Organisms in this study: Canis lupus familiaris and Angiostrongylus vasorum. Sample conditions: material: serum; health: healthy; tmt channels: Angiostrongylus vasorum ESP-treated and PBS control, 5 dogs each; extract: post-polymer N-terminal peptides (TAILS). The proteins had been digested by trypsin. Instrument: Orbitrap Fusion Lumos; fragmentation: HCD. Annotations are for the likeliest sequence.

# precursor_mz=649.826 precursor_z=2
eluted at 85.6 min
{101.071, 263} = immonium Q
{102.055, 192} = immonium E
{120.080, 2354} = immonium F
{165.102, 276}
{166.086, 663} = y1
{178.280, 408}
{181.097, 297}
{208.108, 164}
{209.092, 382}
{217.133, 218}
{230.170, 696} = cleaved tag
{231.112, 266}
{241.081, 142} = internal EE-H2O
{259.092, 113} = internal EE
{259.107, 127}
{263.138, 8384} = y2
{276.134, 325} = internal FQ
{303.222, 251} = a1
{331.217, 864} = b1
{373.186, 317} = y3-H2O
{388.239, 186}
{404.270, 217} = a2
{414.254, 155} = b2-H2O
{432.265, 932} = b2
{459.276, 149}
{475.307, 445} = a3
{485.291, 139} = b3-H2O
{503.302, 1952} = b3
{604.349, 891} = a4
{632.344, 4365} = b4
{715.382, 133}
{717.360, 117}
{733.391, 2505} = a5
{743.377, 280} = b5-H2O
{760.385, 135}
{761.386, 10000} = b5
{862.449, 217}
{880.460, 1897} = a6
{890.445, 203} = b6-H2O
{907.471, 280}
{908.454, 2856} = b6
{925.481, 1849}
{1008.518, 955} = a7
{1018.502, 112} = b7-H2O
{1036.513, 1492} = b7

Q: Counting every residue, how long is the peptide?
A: It contains 9 residues.

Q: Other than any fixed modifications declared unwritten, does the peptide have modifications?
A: Modified: yes (a TMT 6/10/11-plex tag on the N-terminus).

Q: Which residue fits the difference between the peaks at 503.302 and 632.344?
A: The gap comes to 129.042. The residue that fits is glutamate (E), residue mass 129.043.

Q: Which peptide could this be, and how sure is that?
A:
  (tmt)-TTAEEFQPF, probability 0.99